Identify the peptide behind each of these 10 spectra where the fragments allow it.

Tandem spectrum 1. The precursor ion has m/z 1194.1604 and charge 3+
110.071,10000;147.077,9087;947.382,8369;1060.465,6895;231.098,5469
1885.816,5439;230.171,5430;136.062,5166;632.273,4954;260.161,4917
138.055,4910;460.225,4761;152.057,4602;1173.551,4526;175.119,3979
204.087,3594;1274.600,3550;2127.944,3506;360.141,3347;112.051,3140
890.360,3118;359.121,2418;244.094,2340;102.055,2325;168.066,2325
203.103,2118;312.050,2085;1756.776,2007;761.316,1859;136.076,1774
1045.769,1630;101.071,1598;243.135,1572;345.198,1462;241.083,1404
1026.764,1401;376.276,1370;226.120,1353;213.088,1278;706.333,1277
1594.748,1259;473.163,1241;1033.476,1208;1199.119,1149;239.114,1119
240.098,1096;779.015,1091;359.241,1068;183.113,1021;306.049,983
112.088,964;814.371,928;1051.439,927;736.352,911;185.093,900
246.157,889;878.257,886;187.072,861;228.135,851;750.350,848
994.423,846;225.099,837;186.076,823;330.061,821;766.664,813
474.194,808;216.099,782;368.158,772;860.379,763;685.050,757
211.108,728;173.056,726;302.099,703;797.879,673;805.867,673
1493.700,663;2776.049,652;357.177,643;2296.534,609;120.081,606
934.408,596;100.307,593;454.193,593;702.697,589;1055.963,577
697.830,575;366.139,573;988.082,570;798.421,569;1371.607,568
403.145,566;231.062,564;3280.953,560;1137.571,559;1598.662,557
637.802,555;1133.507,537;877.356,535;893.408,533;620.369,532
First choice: [TMT6plex]-DDGDEEGLLTHSEEELEHS[Phospho]QDTDADDGALQ selected as M+1
Chance of being right: 0.70
Other contenders: [TMT6plex]-DDGDEEGLLTHSEEELEHSQDT[Phospho]DADDGALQ selected as M+1 (0.30)
Same sequence; the site is what is uncertain.
Species: Homo sapiens
Annotation, taking the likeliest candidate: 101.07 Imm-Q, 102.06 Imm-E, 110.07 Imm-H, 147.08 y1, 173.06 internal DG, 187.07 internal EG, 216.10 internal QD-CO, 225.10 internal HS, 230.17 intact tag, 231.06 internal DD, 239.11 internal TH, 243.14 y2-NH3, 244.09 internal QD, 260.16 y2, 302.10 internal GDE, 345.20 b1, 357.18 internal DGAL, 359.12 internal ADDG, 403.15 internal DTDA, 460.23 b2, 632.27 b4, 706.33 b11++, 761.32 b5, 814.37 b13++, 890.36 b6, 934.41 b15-H2O++, 947.38 b7, 1060.47 b8, 1173.55 b9, 1274.60 b10, 1756.78 b14, 1885.82 b15, 2127.94 b17

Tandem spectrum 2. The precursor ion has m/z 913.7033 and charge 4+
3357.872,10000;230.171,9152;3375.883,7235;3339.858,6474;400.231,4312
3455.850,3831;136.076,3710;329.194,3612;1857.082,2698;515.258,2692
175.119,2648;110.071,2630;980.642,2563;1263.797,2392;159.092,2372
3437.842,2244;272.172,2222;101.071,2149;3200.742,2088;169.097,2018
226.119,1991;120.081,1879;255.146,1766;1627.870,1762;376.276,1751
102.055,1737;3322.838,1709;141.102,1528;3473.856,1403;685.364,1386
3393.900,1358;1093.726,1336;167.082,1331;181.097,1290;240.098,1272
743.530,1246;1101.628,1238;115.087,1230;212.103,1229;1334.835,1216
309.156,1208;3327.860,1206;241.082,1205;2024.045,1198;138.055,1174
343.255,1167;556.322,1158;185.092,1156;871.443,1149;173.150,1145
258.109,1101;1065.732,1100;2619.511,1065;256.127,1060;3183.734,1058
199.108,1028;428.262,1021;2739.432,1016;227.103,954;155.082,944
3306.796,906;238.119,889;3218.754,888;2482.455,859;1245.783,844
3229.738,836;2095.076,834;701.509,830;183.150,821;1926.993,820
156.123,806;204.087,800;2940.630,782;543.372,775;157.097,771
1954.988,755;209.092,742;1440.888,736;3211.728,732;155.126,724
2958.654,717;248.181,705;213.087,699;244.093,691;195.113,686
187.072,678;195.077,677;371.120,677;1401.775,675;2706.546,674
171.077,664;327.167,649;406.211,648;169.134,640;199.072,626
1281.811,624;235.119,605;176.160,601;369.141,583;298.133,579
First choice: [TMT6plex]-K[TMT6plex]RPAS[Phospho]LS[Phospho]TAPS[Phospho]EK[TMT6plex]GATWNVLDDQPR
Chance of being right: 0.35
Other contenders: [TMT6plex]-K[TMT6plex]RPAS[Phospho]LST[Phospho]APS[Phospho]EK[TMT6plex]GATWNVLDDQPR (0.25); [TMT6plex]-K[TMT6plex]RPASLS[Phospho]T[Phospho]APS[Phospho]EK[TMT6plex]GATWNVLDDQPR (0.10); [TMT6plex]-K[TMT6plex]RPAS[Phospho]LS[Phospho]TAPSEK[TMT6plex]GAT[Phospho]WNVLDDQPR (0.05)
Same sequence; the site is what is uncertain.
Annotation, taking the likeliest candidate: 101.07 Imm-Q, 102.06 Imm-E, 159.09 Imm-W, 175.12 y1, 230.17 intact tag, 255.15 y2-NH3, 272.17 y2, 400.23 y3, 515.26 y4, 743.53 b2, 980.64 b5-H3PO4, 1093.73 b6-H3PO4, 1926.99 y15-H3PO4, 2024.05 y16-H3PO4, 2095.08 y17-H3PO4

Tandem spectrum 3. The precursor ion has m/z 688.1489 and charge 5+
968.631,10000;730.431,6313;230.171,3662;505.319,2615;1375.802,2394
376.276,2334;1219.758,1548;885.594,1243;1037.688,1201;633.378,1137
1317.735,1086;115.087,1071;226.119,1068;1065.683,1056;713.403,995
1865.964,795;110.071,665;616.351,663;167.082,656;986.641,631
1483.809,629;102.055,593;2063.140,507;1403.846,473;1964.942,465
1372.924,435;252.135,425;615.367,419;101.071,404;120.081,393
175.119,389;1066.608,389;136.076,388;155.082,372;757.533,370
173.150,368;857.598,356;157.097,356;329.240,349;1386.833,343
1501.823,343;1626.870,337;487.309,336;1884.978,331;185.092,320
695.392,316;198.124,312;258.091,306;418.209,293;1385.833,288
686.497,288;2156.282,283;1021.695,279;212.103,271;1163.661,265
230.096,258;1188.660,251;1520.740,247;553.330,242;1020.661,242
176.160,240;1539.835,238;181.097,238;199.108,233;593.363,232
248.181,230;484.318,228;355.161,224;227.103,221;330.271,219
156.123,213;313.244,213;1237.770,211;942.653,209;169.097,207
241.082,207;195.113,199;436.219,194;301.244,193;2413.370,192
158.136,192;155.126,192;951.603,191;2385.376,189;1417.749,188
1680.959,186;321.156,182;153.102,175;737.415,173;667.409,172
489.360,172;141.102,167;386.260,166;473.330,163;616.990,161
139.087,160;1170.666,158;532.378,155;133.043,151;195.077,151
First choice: [TMT6plex]-VK[TMT6plex]AQT[Phospho]PPGPSLS[Phospho]GSK[TMT6plex]S[Phospho]PC[Carbamidomethyl]PQEK[TMT6plex]
Chance of being right: 0.45
Other contenders: [TMT6plex]-VK[TMT6plex]AQT[Phospho]PPGPSLSGS[Phospho]K[TMT6plex]S[Phospho]PC[Carbamidomethyl]PQEK[TMT6plex] (0.30); [TMT6plex]-VK[TMT6plex]AQT[Phospho]PPGPSLS[Phospho]GS[Phospho]K[TMT6plex]SPC[Carbamidomethyl]PQEK[TMT6plex] (0.10); [TMT6plex]-VK[TMT6plex]AQT[Phospho]PPGPS[Phospho]LSGSK[TMT6plex]S[Phospho]PC[Carbamidomethyl]PQEK[TMT6plex] (0.05)
Same sequence; the site is what is uncertain.
Species: Homo sapiens
Annotation, taking the likeliest candidate: 101.07 Imm-Q, 102.06 Imm-E, 133.04 Imm-C(cam), 155.08 internal PG, 157.10 internal PS-CO, 167.08 internal PS-H2O, 185.09 internal PS, 195.11 internal PP, 198.12 internal PQ-CO, 226.12 internal PQ, 230.10 internal PC[Carbamidomethyl]-CO, 230.17 intact tag, 252.14 internal PPG, 258.09 internal PC[Carbamidomethyl], 301.24 a1, 329.24 b1, 355.16 internal PQE, 376.28 y1, 436.22 internal PPGPS, 487.31 y2-H2O, 505.32 y2, 615.37 y3-H2O, 616.35 y3-NH3, 633.38 y3, 686.50 b2, 713.40 y4-NH3, 730.43 y4, 757.53 b3, 857.60 a4, 885.59 b4, 968.63 b5-H3PO4, 1065.68 b6-H3PO4, 1066.61 b5, 1163.66 b6, 1219.76 b8-H3PO4, 1317.74 b8, 1403.85 b10-H3PO4, 1483.81 b10-H2O, 1501.82 b10

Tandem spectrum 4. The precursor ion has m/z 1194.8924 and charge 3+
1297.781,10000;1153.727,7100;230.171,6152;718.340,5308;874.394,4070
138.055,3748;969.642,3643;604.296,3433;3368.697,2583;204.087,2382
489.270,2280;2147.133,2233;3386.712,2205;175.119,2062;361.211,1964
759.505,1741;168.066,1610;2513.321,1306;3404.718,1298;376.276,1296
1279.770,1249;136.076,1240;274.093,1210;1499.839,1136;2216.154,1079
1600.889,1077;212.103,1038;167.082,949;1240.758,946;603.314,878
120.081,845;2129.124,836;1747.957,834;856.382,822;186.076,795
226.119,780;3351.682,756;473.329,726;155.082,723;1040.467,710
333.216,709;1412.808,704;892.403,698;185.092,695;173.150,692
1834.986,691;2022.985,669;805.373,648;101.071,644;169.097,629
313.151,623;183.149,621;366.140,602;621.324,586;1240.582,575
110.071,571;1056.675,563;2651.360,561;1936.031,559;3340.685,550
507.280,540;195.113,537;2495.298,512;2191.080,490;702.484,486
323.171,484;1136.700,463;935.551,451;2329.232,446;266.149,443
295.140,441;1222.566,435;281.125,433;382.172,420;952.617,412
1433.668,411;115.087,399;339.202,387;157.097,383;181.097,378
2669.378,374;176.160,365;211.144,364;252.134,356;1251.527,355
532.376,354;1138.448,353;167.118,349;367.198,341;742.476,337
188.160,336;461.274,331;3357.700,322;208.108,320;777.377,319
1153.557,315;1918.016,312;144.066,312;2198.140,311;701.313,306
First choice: [TMT6plex]-MQNN[Deamidated]S[Phospho]S[Phospho]PSISPNTSFTSDGSPSPLGGIK[TMT6plex]R
Chance of being right: 0.55
Other contenders: [TMT6plex]-MQN[Deamidated]NS[Phospho]S[Phospho]PSISPNTSFTSDGSPSPLGGIK[TMT6plex]R (0.35)
Species: Homo sapiens
Annotation, taking the likeliest candidate: 101.07 Imm-Q, 120.08 Imm-F, 157.10 internal PS-CO, 167.08 internal PS-H2O, 175.12 y1, 183.15 internal PL-CO, 185.09 internal PS, 211.14 internal PL, 212.10 internal PN, 230.17 intact tag, 295.14 internal PNT-H2O, 313.15 internal PNT, 333.22 a1, 361.21 b1, 461.27 a2, 489.27 b2, 532.38 y2, 603.31 b3, 701.31 b4-NH3, 702.48 y4, 718.34 b4, 742.48 y5-NH3, 759.51 y5, 952.62 y7-NH3, 969.64 y7, 1056.68 y8, 1136.70 y9-NH3, 1138.45 b8-H3PO4, 1153.73 y9, 1240.76 y10, 1251.53 b9-H3PO4, 1279.77 y11-H2O, 1297.78 y11, 1412.81 y12, 1499.84 y13, 1600.89 y14, 1747.96 y15, 1834.99 y16, 1918.02 y17-H2O, 1936.03 y17, 2129.12 y19-H2O, 2147.13 y19, 2216.15 y20-H2O, 2329.23 y21-H2O, 2513.32 y23-H2O

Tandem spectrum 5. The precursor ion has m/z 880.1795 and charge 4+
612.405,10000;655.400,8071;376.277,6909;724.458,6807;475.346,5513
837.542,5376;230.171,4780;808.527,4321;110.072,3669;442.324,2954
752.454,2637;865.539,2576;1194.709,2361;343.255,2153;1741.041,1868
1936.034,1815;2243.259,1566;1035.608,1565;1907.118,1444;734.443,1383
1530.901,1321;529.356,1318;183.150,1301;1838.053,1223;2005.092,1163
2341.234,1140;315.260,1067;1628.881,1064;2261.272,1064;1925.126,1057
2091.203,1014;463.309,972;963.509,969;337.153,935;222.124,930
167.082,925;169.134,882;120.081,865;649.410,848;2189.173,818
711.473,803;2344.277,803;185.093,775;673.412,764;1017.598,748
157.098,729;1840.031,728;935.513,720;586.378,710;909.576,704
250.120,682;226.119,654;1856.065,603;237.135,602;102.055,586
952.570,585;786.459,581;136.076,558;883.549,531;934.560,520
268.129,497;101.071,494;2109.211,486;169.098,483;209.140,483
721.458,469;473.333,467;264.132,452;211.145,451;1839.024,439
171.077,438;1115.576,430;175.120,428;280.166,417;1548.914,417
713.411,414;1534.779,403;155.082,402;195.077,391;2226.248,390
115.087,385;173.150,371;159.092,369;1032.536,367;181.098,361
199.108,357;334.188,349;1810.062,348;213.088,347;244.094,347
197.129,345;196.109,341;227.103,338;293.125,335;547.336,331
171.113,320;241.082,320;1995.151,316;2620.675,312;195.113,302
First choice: [TMT6plex]-IVSGS[Phospho]PIST[Phospho]PS[Phospho]PSPLPRT[Phospho]PTSTPVHVK[TMT6plex]
Chance of being right: 0.55
Other contenders: [TMT6plex]-IVSGSPIS[Phospho]T[Phospho]PS[Phospho]PSPLPRT[Phospho]PTSTPVHVK[TMT6plex] (0.25); [TMT6plex]-IVSGSPIS[Phospho]T[Phospho]PSPS[Phospho]PLPRT[Phospho]PTSTPVHVK[TMT6plex] (0.10)
Same sequence; the site is what is uncertain.
Species: Homo sapiens
Annotation, taking the likeliest candidate: 110.07 Imm-H, 157.10 internal PS-CO, 167.08 internal PS-H2O, 169.13 internal PV-CO, 171.11 internal PT-CO, 181.10 internal PT-H2O, 183.15 internal PI-CO, 185.09 internal PS, 197.13 internal PV, 199.11 internal PT, 209.14 internal VH-CO, 211.15 internal PI, 230.17 intact tag, 237.14 internal VH, 315.26 a1, 334.19 internal PVH, 343.26 b1, 376.28 y1, 442.32 b2, 475.35 y2, 529.36 b3, 586.38 b4, 612.41 y3, 655.40 b5-H3PO4, 711.47 y4, 752.45 b6-H3PO4, 808.53 y5, 865.54 b7-H3PO4, 909.58 y6, 952.57 b8-H3PO4, 963.51 b7, 1032.54 b8-H2O, 1194.71 y9, 1530.90 y12-H3PO4, 1628.88 y12, 1741.04 y14-H3PO4, 1839.02 y14, 1840.03 y14 iso1, 1925.13 y16-H3PO4, 2005.09 y16-H2O, 2189.17 y18-H3PO4

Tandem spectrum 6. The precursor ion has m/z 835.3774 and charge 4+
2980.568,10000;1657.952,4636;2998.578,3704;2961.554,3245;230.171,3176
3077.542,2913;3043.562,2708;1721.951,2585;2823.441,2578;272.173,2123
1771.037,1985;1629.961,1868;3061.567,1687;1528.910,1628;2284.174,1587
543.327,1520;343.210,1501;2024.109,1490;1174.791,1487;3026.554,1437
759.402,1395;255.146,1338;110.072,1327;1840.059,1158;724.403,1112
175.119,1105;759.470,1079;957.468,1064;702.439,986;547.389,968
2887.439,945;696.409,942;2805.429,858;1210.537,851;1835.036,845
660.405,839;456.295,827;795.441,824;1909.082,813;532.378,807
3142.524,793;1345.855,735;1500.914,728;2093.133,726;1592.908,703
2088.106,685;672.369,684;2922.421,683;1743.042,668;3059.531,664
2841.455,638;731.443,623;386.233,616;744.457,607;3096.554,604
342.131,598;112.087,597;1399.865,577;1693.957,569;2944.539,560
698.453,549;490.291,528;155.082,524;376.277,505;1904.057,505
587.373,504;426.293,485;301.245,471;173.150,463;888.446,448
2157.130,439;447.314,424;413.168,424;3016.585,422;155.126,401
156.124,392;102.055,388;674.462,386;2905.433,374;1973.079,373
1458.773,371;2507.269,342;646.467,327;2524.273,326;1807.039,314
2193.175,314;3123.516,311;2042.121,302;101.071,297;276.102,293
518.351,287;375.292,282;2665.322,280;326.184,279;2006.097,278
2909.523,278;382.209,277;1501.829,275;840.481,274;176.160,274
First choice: [TMT6plex]-SK[TMT6plex]GGGK[TMT6plex]M[Oxidation]NEEIS[Phospho]S[Phospho]DS[Phospho]ESESLAPR
Chance of being right: 0.98
Formula: C119[13C]12H222N32[15N]3O57P3S | Bonds covered: 12 of 22 | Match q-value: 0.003 | Species: Homo sapiens
Annotation: 102.06 Imm-E, 112.09 Imm-R-NH3, 175.12 y1, 230.17 intact tag, 255.15 y2-NH3, 272.17 y2, 326.18 y3-NH3, 343.21 y3, 456.30 y4, 543.33 y5, 646.47 a2, 672.37 y6, 674.46 b2, 759.40 y7, 888.45 y8, 957.47 y9-H3PO4, 1399.87 b8-CH4SO, 1528.91 b9-CH4SO, 1592.91 b9, 1657.95 b10-CH4SO, 1693.96 a10, 1721.95 b10, 1771.04 b11-CH4SO, 1807.04 a11, 1835.04 b11, 1904.06 b12-H3PO4

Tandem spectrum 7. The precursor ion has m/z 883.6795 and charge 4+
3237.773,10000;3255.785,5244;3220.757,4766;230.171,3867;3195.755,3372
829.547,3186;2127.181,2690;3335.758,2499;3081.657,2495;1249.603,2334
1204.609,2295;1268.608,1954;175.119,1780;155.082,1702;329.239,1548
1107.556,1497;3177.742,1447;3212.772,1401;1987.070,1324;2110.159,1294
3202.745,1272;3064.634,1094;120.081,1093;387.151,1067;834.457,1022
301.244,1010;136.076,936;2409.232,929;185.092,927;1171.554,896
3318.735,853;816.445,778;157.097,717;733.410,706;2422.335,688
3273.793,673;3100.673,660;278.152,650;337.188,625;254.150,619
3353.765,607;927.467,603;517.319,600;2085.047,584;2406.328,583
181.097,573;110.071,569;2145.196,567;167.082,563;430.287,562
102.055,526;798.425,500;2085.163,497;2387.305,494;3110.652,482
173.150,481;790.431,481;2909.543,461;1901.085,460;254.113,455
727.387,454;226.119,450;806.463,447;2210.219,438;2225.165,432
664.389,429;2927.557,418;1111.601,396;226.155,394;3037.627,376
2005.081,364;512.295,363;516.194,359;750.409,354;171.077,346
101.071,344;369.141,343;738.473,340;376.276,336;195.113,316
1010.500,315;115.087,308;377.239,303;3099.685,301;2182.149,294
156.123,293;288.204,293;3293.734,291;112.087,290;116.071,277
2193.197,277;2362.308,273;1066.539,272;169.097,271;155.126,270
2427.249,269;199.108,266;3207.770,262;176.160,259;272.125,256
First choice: [TMT6plex]-VTSFS[Phospho]TPPT[Phospho]PERNNRPAFFS[Phospho]PSLK[TMT6plex]R
Chance of being right: 0.45
Other contenders: [TMT6plex]-VTSFST[Phospho]PPT[Phospho]PERNNRPAFFS[Phospho]PSLK[TMT6plex]R (0.35); [TMT6plex]-VTSFS[Phospho]T[Phospho]PPTPERNNRPAFFS[Phospho]PSLK[TMT6plex]R (0.10)
Same sequence; the site is what is uncertain.
Species: Homo sapiens
Annotation, taking the likeliest candidate: 102.06 Imm-E, 112.09 Imm-R-NH3, 120.08 Imm-F, 175.12 y1, 230.17 intact tag, 301.24 a1, 329.24 b1, 430.29 b2, 517.32 b3, 664.39 b4, 733.41 b5-H3PO4, 829.55 y5, 834.46 b6-H3PO4, 1901.09 y14-H3PO4, 2127.18 y16-H3PO4, 2225.17 y16

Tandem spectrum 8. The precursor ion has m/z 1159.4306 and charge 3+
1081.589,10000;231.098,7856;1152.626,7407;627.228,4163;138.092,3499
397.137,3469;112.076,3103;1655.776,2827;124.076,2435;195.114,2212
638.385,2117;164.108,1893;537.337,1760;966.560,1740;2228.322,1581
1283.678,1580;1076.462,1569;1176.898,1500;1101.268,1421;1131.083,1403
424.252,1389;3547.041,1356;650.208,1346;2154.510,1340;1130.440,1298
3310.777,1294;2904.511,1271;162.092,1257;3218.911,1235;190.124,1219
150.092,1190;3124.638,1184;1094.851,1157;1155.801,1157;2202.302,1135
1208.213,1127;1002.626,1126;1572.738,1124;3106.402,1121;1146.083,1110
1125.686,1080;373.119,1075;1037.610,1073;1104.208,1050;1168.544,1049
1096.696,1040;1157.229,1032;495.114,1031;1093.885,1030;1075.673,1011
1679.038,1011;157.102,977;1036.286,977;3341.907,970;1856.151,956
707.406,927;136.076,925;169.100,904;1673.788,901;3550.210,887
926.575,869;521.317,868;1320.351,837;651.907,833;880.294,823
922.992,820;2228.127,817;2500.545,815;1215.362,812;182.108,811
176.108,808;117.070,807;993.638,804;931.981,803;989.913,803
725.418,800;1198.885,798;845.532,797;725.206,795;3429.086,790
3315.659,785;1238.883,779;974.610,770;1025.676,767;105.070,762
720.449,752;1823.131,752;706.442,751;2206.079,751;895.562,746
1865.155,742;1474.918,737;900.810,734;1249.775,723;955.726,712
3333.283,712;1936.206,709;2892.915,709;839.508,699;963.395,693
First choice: [TMT6plex]-GHLTSLQDAMC[Carbamidomethyl]ETMEQQLS[Phospho]S[Phospho]DPDS[Phospho]DPD
Chance of being right: 0.75
Annotation: 231.10 y2, 424.25 b2, 495.11 y4-H2O, 537.34 b3, 627.23 y6-H3PO4, 638.39 b4, 707.41 b5-H2O, 725.21 y6, 725.42 b5, 966.56 b7, 1081.59 b8, 1152.63 b9, 1283.68 b10, 1572.74 b12, 1655.78 b13-H2O, 1673.79 b13

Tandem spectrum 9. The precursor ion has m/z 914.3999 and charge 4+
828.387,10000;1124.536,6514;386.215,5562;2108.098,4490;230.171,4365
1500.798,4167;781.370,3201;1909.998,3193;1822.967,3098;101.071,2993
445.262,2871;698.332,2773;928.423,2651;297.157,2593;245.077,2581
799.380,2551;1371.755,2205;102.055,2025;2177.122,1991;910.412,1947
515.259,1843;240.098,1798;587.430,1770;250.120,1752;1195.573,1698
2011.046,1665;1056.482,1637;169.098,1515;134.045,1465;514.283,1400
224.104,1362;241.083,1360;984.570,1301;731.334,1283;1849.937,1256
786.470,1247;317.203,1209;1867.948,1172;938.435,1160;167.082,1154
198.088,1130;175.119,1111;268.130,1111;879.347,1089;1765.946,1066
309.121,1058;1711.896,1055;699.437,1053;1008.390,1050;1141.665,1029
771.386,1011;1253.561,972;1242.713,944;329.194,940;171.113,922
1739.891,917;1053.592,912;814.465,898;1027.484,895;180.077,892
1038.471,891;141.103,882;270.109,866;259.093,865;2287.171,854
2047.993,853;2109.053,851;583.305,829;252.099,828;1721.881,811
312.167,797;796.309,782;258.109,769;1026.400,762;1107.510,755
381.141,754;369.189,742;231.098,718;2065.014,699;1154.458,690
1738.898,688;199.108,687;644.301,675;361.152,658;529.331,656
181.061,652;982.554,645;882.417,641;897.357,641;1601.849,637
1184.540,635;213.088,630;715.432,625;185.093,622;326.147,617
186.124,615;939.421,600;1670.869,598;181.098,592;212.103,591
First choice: [TMT6plex]-SQS[Phospho]S[Phospho]DTEQQS[Phospho]PTSGGGK[TMT6plex]VAPAQPSEEGPGR
Chance of being right: 0.65
Other contenders: [TMT6plex]-SQS[Phospho]SDT[Phospho]EQQS[Phospho]PTSGGGK[TMT6plex]VAPAQPSEEGPGR (0.25); [TMT6plex]-SQSS[Phospho]DT[Phospho]EQQS[Phospho]PTSGGGK[TMT6plex]VAPAQPSEEGPGR (0.05)
Same sequence; the site is what is uncertain.
Species: Homo sapiens
Annotation, taking the likeliest candidate: 101.07 Imm-Q, 102.06 Imm-E, 175.12 y1, 212.10 internal GPG, 230.17 intact tag, 297.16 internal PAQ, 312.17 y3-NH3, 317.20 b1, 329.19 y3, 369.19 y4-NH3, 386.22 y4, 445.26 b2, 514.28 b3-H3PO4, 515.26 y5, 529.33 internal GGGK[TMT6plex], 644.30 y6, 731.33 y7, 796.31 b5-H3PO4, 828.39 y8, 897.36 b6-H3PO4, 938.44 y9-H2O, 939.42 y9-NH3, 1026.40 b7-H3PO4, 1027.48 y10, 1107.51 y11-NH3, 1124.54 y11, 1154.46 b8-H3PO4, 1195.57 y12, 1765.95 y16, 1822.97 y17, 1910.00 y18, 2011.05 y19, 2108.10 y20, 2177.12 y21-H3PO4

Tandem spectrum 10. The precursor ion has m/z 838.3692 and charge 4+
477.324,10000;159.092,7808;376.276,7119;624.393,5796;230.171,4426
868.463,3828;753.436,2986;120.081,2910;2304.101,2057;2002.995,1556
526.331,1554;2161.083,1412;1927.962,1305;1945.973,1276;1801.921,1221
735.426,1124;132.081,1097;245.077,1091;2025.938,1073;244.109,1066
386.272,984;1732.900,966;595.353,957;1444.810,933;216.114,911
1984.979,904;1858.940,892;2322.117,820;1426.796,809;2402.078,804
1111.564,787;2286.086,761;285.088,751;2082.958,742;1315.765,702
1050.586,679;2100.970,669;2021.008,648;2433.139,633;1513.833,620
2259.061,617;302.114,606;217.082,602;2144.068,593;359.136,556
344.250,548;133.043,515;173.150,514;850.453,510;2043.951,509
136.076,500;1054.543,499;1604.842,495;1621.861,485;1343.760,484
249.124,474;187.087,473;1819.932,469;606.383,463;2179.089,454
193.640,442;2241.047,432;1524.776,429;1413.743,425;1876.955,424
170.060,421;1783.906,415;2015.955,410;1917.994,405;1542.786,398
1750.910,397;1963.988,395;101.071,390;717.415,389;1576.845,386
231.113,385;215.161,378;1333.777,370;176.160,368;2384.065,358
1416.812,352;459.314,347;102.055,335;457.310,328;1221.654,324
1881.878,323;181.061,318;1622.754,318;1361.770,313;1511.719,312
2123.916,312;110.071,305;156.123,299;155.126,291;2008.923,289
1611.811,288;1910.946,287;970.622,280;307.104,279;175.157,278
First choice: [TMT6plex]-RAS[Phospho]SK[TMT6plex]GGGGYT[Phospho]C[Carbamidomethyl]QS[Phospho]GSGWDEFTK[TMT6plex]
Chance of being right: 0.20
Other contenders: [TMT6plex]-RAS[Phospho]SK[TMT6plex]GGGGYTC[Carbamidomethyl]QS[Phospho]GS[Phospho]GWDEFTK[TMT6plex] (0.15); [TMT6plex]-RAS[Phospho]SK[TMT6plex]GGGGYT[Phospho]C[Carbamidomethyl]QSGS[Phospho]GWDEFTK[TMT6plex] (0.10); [TMT6plex]-RAS[Phospho]S[Phospho]K[TMT6plex]GGGGYTC[Carbamidomethyl]QS[Phospho]GSGWDEFTK[TMT6plex] (0.10)
Same sequence; the site is what is uncertain.
Annotation, taking the likeliest candidate: 101.07 Imm-Q, 102.06 Imm-E, 120.08 Imm-F, 133.04 Imm-C(cam), 136.08 Imm-Y, 159.09 Imm-W, 193.64 b1++, 216.11 internal GW-CO, 217.08 internal DE-CO, 230.17 intact tag, 231.11 internal FT-H2O, 244.11 internal GW, 245.08 internal DE, 249.12 internal FT, 302.11 internal WD, 359.14 internal GWD, 376.28 y1, 386.27 b1, 457.31 b2, 459.31 y2-H2O, 477.32 y2, 526.33 b3-H3PO4, 606.38 y3-H2O, 624.39 y3, 735.43 y4-H2O, 753.44 y4, 850.45 y5-H2O, 868.46 y5, 970.62 b5-H3PO4, 1050.59 b5-H2O, 1054.54 y6, 1111.56 y7, 1221.65 b8-H2O, 1361.77 b10-H3PO4, 1542.79 b11-H3PO4, 1622.75 b11-H2O

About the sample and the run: Biological source: Homo sapiens. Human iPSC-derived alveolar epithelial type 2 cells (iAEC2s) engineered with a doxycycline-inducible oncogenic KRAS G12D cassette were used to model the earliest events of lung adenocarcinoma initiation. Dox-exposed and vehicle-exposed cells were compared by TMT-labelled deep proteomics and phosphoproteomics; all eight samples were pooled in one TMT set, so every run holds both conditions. The protease used was trypsin. Which instrument? Q Exactive HF-X. Fragments with a clear isotope pattern were recalculated as singly charged ions.